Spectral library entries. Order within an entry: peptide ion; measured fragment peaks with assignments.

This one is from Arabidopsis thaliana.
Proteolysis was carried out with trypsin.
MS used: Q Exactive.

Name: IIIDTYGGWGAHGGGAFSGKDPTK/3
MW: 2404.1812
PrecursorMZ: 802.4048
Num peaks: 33
345.221 22
407.198 7
460.245 4 y4
559.269 2
607.289 2
617.100 2
629.811 5 y13^2
645.346 2 y6
694.339 4
732.391 3 y7
766.916 3
777.356 3
786.884 6 y16^2
793.363 4
815.392 7 y17^2
843.907 34 y18^2
879.466 4 y8
918.412 7
925.435 16 y19^2
945.444 13
975.957 33 y20^2
994.989 15
1007.509 5 y10
1024.459 4 y21-H2O^2
1033.475 57 y21^2
1076.528 16 b10
1081.008 13 y22-H2O^2
1090.019 100 y22^2
1121.568 21 y12
1147.545 6
1258.616 16 y13
1386.688 15 y15
1834.840 28
Probability correct: 0.99

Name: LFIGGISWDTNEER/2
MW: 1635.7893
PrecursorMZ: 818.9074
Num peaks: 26
460.299 4
488.285 4 b5
558.302 3
576.826 3
599.277 2
621.413 10
633.337 7
648.298 15 y5
661.366 3
675.371 6
683.867 4
740.418 3
763.327 12 y6
797.932 4
874.516 4
907.480 3
912.476 11
913.165 5
943.995 13
949.403 22 y7
958.469 4
1036.437 71 y8
1149.516 16 y9
1206.544 28 y10
1263.565 100 y11
1376.655 37 y12
Probability correct: 0.99

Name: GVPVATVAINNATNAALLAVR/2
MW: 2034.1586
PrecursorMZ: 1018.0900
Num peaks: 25
345.215 7
351.201 7
369.226 7
403.952 5
424.249 5 b5
507.292 6 b6-H2O
525.305 6 b6
539.320 6 internal-PVATVA
571.400 5 y5
606.363 6 b7-H2O
685.269 6
827.509 6 y8
841.502 6
928.555 13 y9
958.563 8
999.593 10 y10
1029.595 6
1113.636 13 y11
1227.685 87 y12
1340.770 33 y13
1411.810 100 y14
1510.875 41 y15
1579.260 15
1611.915 51 y16
1682.947 20 y17
Probability correct: 0.99